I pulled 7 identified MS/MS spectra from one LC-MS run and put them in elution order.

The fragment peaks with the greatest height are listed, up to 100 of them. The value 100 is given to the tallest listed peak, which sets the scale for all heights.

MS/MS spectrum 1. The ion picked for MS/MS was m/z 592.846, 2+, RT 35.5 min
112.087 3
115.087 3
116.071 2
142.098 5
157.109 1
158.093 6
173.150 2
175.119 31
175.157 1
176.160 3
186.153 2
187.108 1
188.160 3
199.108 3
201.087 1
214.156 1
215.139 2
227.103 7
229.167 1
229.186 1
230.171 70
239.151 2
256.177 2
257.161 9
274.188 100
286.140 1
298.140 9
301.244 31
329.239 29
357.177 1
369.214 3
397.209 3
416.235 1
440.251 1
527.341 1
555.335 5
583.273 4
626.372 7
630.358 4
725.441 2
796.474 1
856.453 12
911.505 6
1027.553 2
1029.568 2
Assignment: (tmt)-VPEAVADVR
Conf.: almost certain, 99%
Cleavages seen: 7 of 8 | Protein: Adrenodoxin, mitochondrial (Fdx1, P46656) | Species: Mus musculus
Annotation:
m/z 175.119: y1
m/z 274.188: y2
m/z 630.358: y6
m/z 856.453: y8
m/z 329.239: b1
m/z 555.335: b3
m/z 626.372: b4
m/z 725.441: b5
m/z 796.474: b6
m/z 911.505: b7
m/z 157.109: y1-H2O
m/z 158.093: y1-NH3
m/z 256.177: y2-H2O
m/z 257.161: y2-NH3
m/z 301.244: a1
m/z 527.341: a3
m/z 199.108: internal PE-CO
m/z 201.087: internal EA
m/z 227.103: internal PE
m/z 286.140: internal VAD
m/z 298.140: internal PEA
m/z 357.177: internal AVAD
m/z 397.209: internal PEAV
m/z 583.273: internal PEAVAD
m/z 112.087: Imm-R-NH3
m/z 230.171: intact tag

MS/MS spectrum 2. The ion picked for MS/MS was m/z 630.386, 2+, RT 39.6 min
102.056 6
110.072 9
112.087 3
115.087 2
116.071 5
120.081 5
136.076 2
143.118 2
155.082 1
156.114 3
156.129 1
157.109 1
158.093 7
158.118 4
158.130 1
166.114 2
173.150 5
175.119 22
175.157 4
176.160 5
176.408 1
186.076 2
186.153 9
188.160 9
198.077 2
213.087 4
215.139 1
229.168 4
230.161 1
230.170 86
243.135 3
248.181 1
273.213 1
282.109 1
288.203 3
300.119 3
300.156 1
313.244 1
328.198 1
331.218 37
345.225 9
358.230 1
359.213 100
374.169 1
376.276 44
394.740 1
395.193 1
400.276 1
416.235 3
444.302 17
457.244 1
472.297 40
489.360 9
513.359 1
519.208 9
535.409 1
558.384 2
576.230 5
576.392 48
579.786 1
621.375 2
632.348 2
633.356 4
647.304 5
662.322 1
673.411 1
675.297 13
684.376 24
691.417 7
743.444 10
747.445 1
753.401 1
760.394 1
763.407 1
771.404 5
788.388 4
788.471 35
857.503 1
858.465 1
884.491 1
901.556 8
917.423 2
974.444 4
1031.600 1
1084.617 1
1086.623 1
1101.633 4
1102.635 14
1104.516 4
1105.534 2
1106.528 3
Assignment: (tmt)-ELPDSLK(tmt)
Conf.: almost certain, 99%
Cleavages seen: 6 of 6 | Protein: Leucine-rich repeat-containing protein 2 (Lrrc2, Q8VDB8) | Species: Mus musculus
Annotation:
m/z 376.276: y1
m/z 489.360: y2
m/z 576.392: y3
m/z 691.417: y4
m/z 788.471: y5
m/z 394.740: y5 2+
m/z 901.556: y6
m/z 359.213: b1
m/z 472.297: b2
m/z 684.376: b4
m/z 771.404: b5
m/z 884.491: b6
m/z 558.384: y3-H2O
m/z 673.411: y4-H2O
m/z 753.401: b5-H2O
m/z 331.218: a1
m/z 444.302: a2
m/z 621.375: prec-H2O 2+
m/z 213.087: internal PD
m/z 282.109: internal PDS-H2O
m/z 300.119: internal PDS
m/z 102.056: Imm-E
m/z 230.170: intact tag

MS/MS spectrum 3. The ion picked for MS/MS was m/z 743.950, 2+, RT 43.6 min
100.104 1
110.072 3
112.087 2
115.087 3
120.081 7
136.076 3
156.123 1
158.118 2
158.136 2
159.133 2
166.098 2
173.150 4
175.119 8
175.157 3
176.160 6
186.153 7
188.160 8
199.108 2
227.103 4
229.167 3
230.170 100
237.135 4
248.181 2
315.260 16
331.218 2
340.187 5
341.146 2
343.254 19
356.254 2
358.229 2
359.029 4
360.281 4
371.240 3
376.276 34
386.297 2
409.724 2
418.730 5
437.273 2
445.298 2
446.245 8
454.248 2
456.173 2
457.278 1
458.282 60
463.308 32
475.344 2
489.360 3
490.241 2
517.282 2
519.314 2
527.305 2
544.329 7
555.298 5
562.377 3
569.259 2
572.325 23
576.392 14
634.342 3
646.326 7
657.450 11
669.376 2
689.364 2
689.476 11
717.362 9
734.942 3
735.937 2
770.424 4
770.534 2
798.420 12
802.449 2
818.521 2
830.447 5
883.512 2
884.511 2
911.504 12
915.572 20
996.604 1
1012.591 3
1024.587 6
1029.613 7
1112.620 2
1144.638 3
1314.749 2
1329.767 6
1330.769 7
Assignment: (tmt)-IDNPELISK(tmt)
Conf.: almost certain, 99%
Cleavages seen: 8 of 8 | Protein: Endoplasmic reticulum membrane adapter protein XK (Xk, Q9QXY7) | Species: Mus musculus
Annotation:
m/z 376.276: y1
m/z 463.308: y2
m/z 576.392: y3
m/z 689.476: y4
m/z 818.521: y5
m/z 915.572: y6
m/z 1029.613: y7
m/z 1144.638: y8
m/z 343.254: b1
m/z 458.282: b2
m/z 572.325: b3
m/z 669.376: b4
m/z 798.420: b5
m/z 911.504: b6
m/z 1024.587: b7
m/z 445.298: y2-H2O
m/z 1012.591: y7-NH3
m/z 555.298: b3-NH3
m/z 315.260: a1
m/z 544.329: a3
m/z 770.424: a5
m/z 883.512: a6
m/z 734.942: prec-H2O 2+
m/z 199.108: internal PE-CO
m/z 227.103: internal PE
m/z 340.187: internal PEL
m/z 341.146: internal NPE
m/z 456.173: internal DNPE
m/z 230.170: intact tag
m/z 884.511: a6 M+1

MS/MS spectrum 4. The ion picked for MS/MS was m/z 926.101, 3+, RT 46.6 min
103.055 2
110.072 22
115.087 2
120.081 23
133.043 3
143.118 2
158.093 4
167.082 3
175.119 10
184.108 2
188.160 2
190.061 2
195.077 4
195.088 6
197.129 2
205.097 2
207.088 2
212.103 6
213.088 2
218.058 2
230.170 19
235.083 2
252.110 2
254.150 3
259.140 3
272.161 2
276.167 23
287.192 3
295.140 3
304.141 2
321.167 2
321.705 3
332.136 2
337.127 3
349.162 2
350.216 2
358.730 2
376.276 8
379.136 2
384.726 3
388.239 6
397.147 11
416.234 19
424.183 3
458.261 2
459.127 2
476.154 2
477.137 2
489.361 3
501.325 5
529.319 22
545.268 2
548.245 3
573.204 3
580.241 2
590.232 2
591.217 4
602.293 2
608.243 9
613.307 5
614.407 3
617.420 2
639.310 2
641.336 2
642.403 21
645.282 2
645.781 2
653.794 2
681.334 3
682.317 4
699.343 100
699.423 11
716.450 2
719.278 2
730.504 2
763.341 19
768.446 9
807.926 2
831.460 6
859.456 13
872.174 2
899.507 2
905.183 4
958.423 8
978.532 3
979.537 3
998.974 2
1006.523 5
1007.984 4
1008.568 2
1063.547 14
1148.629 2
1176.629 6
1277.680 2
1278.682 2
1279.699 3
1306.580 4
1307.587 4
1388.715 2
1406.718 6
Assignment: (tmt)-GELLGC(cam)FGLTEPNHGSDPGGM(ox)ETR
Conf.: almost certain, 98%
Cleavages seen: 15 of 23 | Protein: Glutaryl-CoA dehydrogenase, mitochondrial (Gcdh, Q60759) | Species: Mus musculus
Annotation:
m/z 175.119: y1
m/z 276.167: y2
m/z 763.341: y7
m/z 580.241: y11 2+
m/z 287.192: b1
m/z 416.234: b2
m/z 529.319: b3
m/z 642.403: b4
m/z 699.423: b5
m/z 859.456: b6
m/z 1006.523: b7
m/z 1063.547: b8
m/z 1176.629: b9
m/z 1277.680: b10
m/z 1406.718: b11
m/z 158.093: y1-NH3
m/z 259.140: y2-NH3
m/z 545.268: y5-CH4SO
m/z 602.293: y6-CH4SO
m/z 699.343: y7-CH4SO
m/z 958.423: y10-CH4SO
m/z 548.245: y11-CH4SO 2+
m/z 1306.580: y13-CH4SO
m/z 1388.715: b11-H2O
m/z 998.974: b17-NH3 2+
m/z 388.239: a2
m/z 501.325: a3
m/z 614.407: a4
m/z 831.460: a6
m/z 978.532: a7
m/z 1148.629: a9
m/z 184.108: internal PN-CO
m/z 195.088: internal HG
m/z 205.097: internal FG
m/z 212.103: internal PN
m/z 213.088: internal DP
m/z 218.058: internal GC(cam)
m/z 252.110: internal NH
m/z 254.150: internal GLT-H2O
m/z 272.161: internal GLT
m/z 349.162: internal PNH
m/z 397.147: internal HGSD
m/z 608.243: internal PNHGSD
m/z 110.072: Imm-H
m/z 120.081: Imm-F
m/z 133.043: Imm-C(cam)
m/z 230.170: intact tag
m/z 979.537: a7 M+1
m/z 1278.682: b10 M+1
m/z 1307.587: y13-CH4SO M+1

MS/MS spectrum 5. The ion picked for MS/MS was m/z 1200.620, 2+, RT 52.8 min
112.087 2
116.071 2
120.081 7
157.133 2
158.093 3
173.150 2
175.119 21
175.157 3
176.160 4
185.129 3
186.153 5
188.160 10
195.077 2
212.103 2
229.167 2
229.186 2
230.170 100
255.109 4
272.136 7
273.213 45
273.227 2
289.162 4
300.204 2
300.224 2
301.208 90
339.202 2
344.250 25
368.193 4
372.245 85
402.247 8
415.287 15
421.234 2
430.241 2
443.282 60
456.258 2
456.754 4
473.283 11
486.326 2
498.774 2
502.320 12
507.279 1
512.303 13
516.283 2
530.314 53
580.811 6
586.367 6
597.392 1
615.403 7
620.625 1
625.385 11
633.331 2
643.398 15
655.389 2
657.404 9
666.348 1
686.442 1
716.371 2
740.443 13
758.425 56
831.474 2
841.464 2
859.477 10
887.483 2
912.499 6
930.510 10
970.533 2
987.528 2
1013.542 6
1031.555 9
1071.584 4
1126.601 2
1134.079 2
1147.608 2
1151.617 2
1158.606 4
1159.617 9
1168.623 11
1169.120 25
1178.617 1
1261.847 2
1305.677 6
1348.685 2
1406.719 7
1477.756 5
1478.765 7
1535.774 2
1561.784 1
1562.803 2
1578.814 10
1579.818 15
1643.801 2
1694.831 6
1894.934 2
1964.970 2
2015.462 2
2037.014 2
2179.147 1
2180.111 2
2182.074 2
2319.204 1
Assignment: (tmt)-AAASLDTATFSTTEM(ox)ALALNR
Conf.: almost certain, 99%
Cleavages seen: 16 of 20 | Protein: Ryanodine receptor 1 (Ryr1, E9PZQ0) | Species: Mus musculus
Annotation:
m/z 175.119: y1
m/z 289.162: y2
m/z 402.247: y3
m/z 473.283: y4
m/z 586.367: y5
m/z 657.404: y6
m/z 301.208: b1
m/z 372.245: b2
m/z 443.282: b3
m/z 530.314: b4
m/z 643.398: b5
m/z 758.425: b6
m/z 859.477: b7
m/z 930.510: b8
m/z 1031.555: b9
m/z 1178.617: b10
m/z 158.093: y1-NH3
m/z 272.136: y2-NH3
m/z 456.258: y4-NH3
m/z 740.443: y7-CH4SO
m/z 970.533: y9-CH4SO
m/z 1071.584: y10-CH4SO
m/z 1158.606: y11-CH4SO
m/z 1305.677: y12-CH4SO
m/z 1406.719: y13-CH4SO
m/z 1477.756: y14-CH4SO
m/z 1578.814: y15-CH4SO
m/z 512.303: b4-H2O
m/z 625.385: b5-H2O
m/z 841.464: b7-H2O
m/z 912.499: b8-H2O
m/z 1013.542: b9-H2O
m/z 1348.685: b12-H2O
m/z 273.213: a1
m/z 344.250: a2
m/z 415.287: a3
m/z 502.320: a4
m/z 615.403: a5
m/z 831.474: a7
m/z 1168.623: prec-CH4SO 2+
m/z 157.133: internal AL-CO
m/z 185.129: internal AL
m/z 112.087: Imm-R-NH3
m/z 120.081: Imm-F
m/z 230.170: intact tag
m/z 1169.120: prec-CH4SO 2+ M+1
m/z 1478.765: y14-CH4SO M+1
m/z 1579.818: y15-CH4SO M+1

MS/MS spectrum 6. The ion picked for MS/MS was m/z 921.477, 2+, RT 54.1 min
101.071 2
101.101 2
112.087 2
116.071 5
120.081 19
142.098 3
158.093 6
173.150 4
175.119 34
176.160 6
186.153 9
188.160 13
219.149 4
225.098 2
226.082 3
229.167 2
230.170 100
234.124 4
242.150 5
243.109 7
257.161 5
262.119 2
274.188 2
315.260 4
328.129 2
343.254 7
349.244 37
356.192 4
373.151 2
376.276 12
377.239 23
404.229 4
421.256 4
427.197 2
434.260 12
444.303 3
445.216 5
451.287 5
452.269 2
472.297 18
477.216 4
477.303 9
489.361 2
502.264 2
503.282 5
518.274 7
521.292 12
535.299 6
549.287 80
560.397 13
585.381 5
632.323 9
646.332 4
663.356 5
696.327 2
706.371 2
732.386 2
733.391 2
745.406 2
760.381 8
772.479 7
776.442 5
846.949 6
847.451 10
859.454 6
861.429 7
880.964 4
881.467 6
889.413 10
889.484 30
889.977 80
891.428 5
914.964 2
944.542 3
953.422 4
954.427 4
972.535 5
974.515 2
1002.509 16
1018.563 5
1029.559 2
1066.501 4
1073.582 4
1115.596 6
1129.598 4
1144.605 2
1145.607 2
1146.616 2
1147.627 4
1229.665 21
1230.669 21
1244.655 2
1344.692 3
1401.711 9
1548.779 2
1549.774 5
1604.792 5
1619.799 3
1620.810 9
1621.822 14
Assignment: (tmt)-FGDM(ox)QEIIQNFVR
Conf.: almost certain, 99%
Cleavages seen: 12 of 12
Annotation:
m/z 175.119: y1
m/z 274.188: y2
m/z 421.256: y3
m/z 535.299: y4
m/z 663.356: y5
m/z 776.442: y6
m/z 1018.563: y8
m/z 377.239: b1
m/z 434.260: b2
m/z 549.287: b3
m/z 696.327: b4
m/z 953.422: b6
m/z 1066.501: b7
m/z 158.093: y1-NH3
m/z 257.161: y2-NH3
m/z 404.229: y3-NH3
m/z 518.274: y4-NH3
m/z 646.332: y5-NH3
m/z 1129.598: y9-NH3
m/z 1229.665: y10-CH4SO
m/z 1344.692: y11-CH4SO
m/z 1401.711: y12-CH4SO
m/z 632.323: b4-CH4SO
m/z 760.381: b5-CH4SO
m/z 1002.509: b7-CH4SO
m/z 1115.596: b8-CH4SO
m/z 349.244: a1
m/z 521.292: a3
m/z 356.192: internal IQN
m/z 101.071: Imm-Q
m/z 112.087: Imm-R-NH3
m/z 120.081: Imm-F
m/z 230.170: intact tag
m/z 954.427: b6 M+1
m/z 1230.669: y10-CH4SO M+1

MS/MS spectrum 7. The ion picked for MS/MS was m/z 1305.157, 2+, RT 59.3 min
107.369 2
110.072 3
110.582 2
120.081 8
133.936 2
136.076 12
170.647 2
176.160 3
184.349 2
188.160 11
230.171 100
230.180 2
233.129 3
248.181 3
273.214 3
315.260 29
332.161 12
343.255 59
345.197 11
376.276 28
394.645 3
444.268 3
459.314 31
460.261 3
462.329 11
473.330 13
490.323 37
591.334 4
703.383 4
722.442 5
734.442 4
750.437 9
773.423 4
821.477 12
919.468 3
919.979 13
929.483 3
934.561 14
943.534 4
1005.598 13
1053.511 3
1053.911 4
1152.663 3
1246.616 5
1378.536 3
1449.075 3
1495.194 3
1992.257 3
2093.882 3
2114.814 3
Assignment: (tmt)-LFPYALAFM(ox)PPGYEEDM(ox)K(tmt)
Conf.: highly likely, 90%
Cleavages seen: 8 of 17 | Protein: N-alpha-acetyltransferase 15, NatA auxiliary subunit (Naa15, Q80UM3) | Species: Mus musculus
Annotation:
m/z 376.276: y1
m/z 343.255: b1
m/z 490.323: b2
m/z 750.437: b4
m/z 821.477: b5
m/z 934.561: b6
m/z 1005.598: b7
m/z 1152.663: b8
m/z 459.314: y2-CH4SO
m/z 703.383: y4-CH4SO
m/z 1246.616: y9-CH4SO
m/z 315.260: a1
m/z 462.329: a2
m/z 722.442: a4
m/z 332.161: internal PYA
m/z 120.081: Imm-F
m/z 136.076: Imm-Y
m/z 230.171: intact tag

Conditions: Sampled organism(s): Mus musculus. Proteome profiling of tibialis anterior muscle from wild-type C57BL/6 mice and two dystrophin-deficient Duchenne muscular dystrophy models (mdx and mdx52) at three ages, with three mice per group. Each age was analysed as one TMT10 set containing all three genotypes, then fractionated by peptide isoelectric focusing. The sample: strain: C57BL/6 background; material: tibialis anterior muscle; health: mixed: healthy and Duchenne muscular dystrophy models; time: 80 weeks of age; multiplexed genotypes: wild type, mdx, mdx52 (3 mice each); fraction: IEF fraction 35. The digesting enzyme was trypsin. MS2 spectra: HCD, acquired on Q Exactive.